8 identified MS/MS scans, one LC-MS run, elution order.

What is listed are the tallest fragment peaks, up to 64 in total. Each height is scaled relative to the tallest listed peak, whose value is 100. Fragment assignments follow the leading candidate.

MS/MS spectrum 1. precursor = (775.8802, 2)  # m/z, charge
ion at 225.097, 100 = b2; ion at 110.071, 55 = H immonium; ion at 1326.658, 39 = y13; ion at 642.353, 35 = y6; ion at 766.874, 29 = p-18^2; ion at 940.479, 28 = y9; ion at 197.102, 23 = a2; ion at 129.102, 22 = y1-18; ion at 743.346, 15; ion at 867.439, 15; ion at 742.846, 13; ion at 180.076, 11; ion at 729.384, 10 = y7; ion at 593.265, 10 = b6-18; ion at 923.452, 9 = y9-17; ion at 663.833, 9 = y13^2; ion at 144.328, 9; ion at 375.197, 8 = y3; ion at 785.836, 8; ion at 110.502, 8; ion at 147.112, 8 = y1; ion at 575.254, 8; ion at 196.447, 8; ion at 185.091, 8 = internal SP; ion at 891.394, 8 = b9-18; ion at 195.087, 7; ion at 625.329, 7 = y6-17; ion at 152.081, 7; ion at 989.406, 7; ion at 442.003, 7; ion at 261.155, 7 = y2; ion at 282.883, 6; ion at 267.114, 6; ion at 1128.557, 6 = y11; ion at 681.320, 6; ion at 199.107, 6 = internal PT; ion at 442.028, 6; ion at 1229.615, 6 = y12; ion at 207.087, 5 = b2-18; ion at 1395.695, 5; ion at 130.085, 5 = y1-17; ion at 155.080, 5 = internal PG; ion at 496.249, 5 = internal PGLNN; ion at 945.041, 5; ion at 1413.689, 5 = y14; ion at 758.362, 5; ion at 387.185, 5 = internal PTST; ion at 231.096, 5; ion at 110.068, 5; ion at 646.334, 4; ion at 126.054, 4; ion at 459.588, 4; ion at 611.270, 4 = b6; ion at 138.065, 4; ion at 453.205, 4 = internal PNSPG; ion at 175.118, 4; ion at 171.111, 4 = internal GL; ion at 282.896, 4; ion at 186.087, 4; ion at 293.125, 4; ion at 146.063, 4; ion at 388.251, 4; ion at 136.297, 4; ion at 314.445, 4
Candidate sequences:
#1 HSPTSTPNSPGLNNK, 99%
Mods: none | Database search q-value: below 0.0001 | Order not shown by the fragments: S5-T6, P7-N8, P10-L12

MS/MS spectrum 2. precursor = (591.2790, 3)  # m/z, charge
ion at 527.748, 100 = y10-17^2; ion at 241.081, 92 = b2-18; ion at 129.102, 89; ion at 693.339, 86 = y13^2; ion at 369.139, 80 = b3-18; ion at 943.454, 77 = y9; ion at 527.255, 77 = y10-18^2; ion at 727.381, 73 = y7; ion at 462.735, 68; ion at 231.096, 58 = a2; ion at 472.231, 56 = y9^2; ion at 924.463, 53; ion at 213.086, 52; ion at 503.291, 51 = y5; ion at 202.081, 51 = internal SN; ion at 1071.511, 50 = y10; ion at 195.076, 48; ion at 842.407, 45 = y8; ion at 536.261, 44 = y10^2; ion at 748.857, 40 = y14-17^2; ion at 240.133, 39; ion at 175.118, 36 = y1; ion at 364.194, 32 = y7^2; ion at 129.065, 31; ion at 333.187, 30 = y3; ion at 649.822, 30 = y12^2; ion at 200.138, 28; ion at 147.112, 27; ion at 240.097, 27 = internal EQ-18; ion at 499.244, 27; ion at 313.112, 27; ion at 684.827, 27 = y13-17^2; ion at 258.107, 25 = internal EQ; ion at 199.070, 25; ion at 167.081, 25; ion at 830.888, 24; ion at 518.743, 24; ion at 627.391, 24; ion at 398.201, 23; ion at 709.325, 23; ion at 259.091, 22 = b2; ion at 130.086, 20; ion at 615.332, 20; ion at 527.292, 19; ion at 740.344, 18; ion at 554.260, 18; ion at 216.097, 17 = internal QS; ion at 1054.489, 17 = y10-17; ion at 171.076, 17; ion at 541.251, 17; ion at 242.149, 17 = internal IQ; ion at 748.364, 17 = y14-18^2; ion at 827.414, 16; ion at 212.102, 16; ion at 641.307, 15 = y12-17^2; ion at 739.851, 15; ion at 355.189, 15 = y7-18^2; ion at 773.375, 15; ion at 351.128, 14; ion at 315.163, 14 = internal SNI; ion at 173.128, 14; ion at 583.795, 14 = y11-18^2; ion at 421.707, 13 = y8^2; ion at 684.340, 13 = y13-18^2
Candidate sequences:
#1 EEQSNIQTDHSGISAR, 99%
Mods: none | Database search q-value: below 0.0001 | Order not shown by the fragments: N5-I6, H10-S11, G12-I13, S14-A15

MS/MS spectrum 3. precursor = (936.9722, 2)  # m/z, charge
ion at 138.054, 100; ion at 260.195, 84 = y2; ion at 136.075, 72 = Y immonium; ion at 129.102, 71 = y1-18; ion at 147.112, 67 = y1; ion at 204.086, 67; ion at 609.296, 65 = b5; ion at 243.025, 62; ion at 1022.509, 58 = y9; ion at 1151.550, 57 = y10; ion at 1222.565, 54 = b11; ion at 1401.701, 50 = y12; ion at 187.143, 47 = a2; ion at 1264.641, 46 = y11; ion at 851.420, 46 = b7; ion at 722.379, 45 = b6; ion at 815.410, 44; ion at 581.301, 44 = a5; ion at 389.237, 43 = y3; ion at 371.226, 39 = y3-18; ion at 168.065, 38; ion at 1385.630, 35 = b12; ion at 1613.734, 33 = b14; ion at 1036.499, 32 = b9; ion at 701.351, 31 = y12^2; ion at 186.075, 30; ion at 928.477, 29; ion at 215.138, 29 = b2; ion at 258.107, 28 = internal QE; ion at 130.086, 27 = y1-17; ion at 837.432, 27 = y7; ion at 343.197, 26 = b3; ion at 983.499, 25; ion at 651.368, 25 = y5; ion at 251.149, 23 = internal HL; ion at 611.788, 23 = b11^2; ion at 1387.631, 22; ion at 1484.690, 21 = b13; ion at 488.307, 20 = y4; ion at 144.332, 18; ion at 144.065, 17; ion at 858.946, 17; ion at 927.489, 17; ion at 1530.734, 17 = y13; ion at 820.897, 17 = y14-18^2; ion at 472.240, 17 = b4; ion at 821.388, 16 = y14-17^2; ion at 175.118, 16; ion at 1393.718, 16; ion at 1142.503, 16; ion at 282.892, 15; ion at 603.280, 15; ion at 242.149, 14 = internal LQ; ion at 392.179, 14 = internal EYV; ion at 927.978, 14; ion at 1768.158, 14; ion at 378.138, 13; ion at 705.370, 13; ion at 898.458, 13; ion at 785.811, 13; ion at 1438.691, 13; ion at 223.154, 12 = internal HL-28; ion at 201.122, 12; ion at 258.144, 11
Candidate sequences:
#1 TLQEHLEGQGEYVELK, 99%
Mods: none | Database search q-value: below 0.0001 | Order not shown by the fragments: T1-L2, G8-Q9, G10-E11

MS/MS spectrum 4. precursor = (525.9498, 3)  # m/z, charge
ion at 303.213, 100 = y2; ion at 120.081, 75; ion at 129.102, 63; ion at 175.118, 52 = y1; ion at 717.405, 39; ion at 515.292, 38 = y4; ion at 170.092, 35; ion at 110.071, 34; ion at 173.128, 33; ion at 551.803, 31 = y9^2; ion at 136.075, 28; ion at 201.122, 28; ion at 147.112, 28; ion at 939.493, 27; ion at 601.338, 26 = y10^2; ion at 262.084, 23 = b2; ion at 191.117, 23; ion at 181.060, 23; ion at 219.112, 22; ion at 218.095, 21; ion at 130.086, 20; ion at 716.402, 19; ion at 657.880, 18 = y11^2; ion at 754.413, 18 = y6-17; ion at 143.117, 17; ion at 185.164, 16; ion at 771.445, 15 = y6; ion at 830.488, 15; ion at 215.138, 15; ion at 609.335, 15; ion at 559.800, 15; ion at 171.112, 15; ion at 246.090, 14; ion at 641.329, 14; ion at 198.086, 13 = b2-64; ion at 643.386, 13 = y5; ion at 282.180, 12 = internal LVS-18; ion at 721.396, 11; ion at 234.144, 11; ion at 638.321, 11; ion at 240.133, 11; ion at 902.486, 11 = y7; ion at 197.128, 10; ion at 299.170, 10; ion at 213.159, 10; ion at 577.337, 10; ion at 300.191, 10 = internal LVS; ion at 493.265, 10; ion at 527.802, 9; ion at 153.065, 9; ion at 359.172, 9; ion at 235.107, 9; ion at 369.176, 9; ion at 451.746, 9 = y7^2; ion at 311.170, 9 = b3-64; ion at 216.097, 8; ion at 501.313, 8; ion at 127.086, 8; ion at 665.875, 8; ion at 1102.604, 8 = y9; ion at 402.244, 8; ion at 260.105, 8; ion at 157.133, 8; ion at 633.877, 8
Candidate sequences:
#1 NM(+15.99)LVSLMQKPDKR, 98%
Mods: oxidation on M2 | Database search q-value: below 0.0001 | Order not shown by the fragments: N1-M2, S5-L6, P10-D11

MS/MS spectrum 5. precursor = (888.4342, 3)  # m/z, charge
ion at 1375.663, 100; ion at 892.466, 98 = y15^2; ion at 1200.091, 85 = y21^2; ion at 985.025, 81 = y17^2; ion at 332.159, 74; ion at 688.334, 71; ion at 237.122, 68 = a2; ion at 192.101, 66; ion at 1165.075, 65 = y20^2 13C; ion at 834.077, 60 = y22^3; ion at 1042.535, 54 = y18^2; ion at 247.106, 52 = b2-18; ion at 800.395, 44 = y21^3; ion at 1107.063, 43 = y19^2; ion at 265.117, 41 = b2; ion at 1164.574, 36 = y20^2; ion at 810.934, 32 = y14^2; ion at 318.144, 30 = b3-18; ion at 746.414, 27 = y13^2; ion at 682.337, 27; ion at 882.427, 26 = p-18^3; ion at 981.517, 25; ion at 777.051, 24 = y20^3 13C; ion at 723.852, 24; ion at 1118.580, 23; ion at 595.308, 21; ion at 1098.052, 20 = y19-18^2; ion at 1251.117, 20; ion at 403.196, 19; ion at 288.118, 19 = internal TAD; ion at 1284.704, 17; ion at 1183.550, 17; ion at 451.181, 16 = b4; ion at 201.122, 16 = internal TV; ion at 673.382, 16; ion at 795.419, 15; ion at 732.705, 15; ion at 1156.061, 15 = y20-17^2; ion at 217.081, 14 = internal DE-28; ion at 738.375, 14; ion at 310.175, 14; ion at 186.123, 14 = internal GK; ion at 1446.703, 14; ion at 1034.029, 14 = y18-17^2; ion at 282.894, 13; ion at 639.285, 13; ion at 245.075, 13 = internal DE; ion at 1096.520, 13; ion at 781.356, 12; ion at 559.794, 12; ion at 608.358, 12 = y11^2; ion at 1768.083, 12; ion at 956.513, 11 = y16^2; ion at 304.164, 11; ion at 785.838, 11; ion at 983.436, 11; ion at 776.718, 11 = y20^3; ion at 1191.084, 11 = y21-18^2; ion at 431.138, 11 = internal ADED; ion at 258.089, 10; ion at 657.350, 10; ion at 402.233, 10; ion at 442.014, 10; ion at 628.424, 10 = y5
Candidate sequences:
#1 YTADEDGKYEFEQTSATVLALRR, 99%
Mods: none | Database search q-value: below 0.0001 | Order not shown by the fragments: F11-E12, Q13-V18, L19-R23

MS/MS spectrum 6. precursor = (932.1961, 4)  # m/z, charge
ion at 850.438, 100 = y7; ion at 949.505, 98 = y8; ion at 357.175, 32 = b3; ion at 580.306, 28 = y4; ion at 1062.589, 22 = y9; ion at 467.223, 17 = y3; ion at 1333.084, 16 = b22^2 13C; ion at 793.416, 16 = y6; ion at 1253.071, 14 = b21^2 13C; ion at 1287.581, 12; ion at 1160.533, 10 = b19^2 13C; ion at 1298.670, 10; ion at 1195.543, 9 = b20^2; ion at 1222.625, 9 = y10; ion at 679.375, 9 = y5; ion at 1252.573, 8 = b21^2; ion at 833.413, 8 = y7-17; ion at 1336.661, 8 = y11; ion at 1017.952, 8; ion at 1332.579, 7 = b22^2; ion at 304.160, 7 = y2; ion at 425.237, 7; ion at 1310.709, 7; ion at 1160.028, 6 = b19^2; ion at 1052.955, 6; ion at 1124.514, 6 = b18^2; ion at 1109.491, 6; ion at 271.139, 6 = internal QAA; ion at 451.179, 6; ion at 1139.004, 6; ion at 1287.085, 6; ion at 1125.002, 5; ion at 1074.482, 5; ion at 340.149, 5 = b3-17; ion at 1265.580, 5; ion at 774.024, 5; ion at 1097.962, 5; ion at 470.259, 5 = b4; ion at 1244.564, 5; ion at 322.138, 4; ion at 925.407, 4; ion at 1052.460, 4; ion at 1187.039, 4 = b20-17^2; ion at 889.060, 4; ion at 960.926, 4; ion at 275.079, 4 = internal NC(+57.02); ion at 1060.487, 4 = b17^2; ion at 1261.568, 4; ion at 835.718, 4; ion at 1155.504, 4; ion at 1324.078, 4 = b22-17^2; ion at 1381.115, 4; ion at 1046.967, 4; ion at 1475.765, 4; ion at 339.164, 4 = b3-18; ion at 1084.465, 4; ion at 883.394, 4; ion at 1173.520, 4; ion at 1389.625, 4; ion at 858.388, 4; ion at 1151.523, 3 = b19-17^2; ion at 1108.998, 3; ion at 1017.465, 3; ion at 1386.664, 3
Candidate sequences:
#1 LNELNDEQYQIVHQHEEQAANC(+57.02)IVGNVLYER, 99%
Mods: carbamidomethylation on C22 | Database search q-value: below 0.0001 | Order not shown by the fragments: L1-E3, N5-E17, E30-R31

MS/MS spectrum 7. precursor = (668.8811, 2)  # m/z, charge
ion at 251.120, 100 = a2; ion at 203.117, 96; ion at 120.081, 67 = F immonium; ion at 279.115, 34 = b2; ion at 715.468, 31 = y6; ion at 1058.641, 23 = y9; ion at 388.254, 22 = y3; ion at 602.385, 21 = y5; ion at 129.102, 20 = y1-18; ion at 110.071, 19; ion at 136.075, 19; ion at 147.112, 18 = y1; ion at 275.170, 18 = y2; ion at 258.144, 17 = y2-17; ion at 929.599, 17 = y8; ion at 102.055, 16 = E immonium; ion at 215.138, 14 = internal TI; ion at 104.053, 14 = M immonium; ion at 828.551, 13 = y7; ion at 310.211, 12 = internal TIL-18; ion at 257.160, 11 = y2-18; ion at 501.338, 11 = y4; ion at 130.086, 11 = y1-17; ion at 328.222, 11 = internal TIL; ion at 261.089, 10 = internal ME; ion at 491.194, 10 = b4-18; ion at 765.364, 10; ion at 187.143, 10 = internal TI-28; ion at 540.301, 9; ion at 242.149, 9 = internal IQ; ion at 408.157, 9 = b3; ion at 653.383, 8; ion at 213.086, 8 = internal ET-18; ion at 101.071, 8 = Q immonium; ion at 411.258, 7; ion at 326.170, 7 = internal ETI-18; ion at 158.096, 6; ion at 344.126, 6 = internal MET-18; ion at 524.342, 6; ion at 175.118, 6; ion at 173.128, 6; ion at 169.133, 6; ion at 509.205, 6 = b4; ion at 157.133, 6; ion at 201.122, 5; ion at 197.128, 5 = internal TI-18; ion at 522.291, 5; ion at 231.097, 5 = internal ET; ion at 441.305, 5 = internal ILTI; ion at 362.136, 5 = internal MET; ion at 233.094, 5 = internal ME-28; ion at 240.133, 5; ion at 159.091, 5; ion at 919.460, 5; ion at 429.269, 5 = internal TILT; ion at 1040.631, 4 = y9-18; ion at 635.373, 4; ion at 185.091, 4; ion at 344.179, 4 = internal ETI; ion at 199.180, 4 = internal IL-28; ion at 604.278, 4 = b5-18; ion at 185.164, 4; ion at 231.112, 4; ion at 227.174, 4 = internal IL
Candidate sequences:
#1 FMETILTIIQK, 99%
Mods: none | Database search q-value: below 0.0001 | Order not shown by the fragments: F1-M2

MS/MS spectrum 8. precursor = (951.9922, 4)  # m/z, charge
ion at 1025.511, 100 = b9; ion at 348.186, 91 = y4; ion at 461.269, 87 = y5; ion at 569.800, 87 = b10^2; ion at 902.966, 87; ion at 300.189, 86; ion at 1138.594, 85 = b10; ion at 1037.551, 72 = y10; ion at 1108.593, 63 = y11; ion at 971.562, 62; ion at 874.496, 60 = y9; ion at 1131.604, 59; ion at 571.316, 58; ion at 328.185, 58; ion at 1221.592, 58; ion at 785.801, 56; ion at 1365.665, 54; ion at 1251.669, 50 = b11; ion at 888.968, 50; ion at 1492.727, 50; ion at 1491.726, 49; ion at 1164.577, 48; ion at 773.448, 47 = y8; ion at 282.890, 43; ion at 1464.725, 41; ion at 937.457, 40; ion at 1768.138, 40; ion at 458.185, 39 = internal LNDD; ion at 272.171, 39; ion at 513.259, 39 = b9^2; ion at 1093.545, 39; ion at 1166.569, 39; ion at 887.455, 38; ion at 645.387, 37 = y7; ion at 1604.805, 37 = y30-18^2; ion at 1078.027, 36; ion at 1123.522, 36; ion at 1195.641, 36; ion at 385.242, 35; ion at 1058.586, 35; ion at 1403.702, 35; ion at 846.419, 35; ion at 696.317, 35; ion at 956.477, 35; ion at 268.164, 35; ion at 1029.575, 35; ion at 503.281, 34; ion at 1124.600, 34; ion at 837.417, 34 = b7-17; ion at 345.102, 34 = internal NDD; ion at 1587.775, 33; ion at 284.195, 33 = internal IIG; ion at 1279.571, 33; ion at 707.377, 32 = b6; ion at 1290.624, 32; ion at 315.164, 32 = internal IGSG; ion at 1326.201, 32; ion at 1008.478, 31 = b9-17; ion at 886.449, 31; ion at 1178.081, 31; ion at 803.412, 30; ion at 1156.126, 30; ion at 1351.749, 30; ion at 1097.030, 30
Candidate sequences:
#1 ILHSQQFGNILVLNDDINLAESDFAYTQAIIGSGK, 90%
Mods: none | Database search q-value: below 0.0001 | Order not shown by the fragments: I1-Q6, F7-N9, V12-F24, A29-I30, G32-K35

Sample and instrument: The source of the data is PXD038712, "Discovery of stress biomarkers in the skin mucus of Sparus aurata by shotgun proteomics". Material from Sparus aurata was analysed. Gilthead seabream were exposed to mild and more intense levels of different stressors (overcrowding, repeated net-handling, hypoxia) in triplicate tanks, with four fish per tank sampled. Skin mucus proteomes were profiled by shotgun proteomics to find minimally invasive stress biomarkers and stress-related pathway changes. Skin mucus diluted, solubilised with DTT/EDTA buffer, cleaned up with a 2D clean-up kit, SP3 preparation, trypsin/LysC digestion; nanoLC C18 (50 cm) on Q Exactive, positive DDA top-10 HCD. The sample: material: skin mucus; treatment: hypoxia. Proteolytic enzyme: trypsin. The peptides were measured on Q Exactive.